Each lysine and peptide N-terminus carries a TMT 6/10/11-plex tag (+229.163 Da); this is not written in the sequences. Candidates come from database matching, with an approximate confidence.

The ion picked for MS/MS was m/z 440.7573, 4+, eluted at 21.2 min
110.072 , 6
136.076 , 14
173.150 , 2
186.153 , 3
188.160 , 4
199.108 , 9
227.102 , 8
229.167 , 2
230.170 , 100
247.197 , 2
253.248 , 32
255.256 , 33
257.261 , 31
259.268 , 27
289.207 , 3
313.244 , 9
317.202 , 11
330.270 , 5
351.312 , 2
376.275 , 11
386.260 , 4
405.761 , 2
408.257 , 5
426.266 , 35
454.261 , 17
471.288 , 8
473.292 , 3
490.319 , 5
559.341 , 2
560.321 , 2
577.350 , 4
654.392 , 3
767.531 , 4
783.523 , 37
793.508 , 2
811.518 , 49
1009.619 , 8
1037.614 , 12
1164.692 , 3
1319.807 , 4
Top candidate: unassigned

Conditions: Species: Lathyrus oleraceus subsp. oleraceus. The sample: material: seed protein isolate. Peptides were produced with trypsin as the protease. Spectrometer: Q Exactive.